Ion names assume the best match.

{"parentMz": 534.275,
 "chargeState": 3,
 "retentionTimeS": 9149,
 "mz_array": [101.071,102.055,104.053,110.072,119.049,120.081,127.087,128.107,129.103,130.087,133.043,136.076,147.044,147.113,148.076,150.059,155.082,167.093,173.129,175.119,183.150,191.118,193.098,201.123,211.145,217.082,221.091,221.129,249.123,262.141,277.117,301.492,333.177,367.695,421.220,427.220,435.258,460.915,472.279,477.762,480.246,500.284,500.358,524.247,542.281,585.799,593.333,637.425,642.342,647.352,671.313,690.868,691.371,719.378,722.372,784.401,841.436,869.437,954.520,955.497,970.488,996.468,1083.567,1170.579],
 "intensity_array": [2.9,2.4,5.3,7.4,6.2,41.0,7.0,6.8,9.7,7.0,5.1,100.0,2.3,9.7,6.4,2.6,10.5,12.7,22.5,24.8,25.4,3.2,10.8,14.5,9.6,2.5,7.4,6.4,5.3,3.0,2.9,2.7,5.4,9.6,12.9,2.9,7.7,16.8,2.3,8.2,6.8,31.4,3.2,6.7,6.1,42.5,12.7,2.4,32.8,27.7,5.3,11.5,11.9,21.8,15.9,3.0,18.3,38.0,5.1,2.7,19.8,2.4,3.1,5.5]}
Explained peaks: E immonium 102.055; H immonium 110.072; F immonium 120.081; int. GP-28 127.087; Y immonium 136.076; int. GP 155.082; int. LS-28 173.129; y1 175.119; int. PL-28 183.150; a2 193.098; int. LS 201.123; int. PL 211.145; int. SE 217.082; b2 221.091; y6^2 421.220; int. PLSE 427.220; y11^3 460.915; y7^2 477.762; y4 500.284; int. SEIH[Carbamidomethyl] 524.247; y8^2 542.281; y9^2 585.799; y10^2 642.342; y5 647.352; y11^2 690.868; y11^2 13C 691.371; y12^2 719.378; y6 841.436; y7 954.520; y8 1083.567
Proposed peptide: YGPLSEIH[Carbamidomethyl]FPIDR
Certainty: 90%
Mods: carbamidomethylation on H8 | Formula: C74H109N19O21 | Calculated monoisotopic mass: 1599.8045 Da | Cleavages seen: 10 of 12 | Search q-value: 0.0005 | Observed mass: 1599.803 Da | Order not shown by the fragments: P10-D12

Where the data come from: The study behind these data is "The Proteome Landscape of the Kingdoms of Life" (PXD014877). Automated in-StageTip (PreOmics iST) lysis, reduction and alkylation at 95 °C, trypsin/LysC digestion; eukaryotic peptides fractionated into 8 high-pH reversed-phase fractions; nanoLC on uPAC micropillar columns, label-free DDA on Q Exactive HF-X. The sample: organism: Gallus gallus; fraction: high-pH fraction 7. The sample was digested using trypsin. Dissociation method: HCD.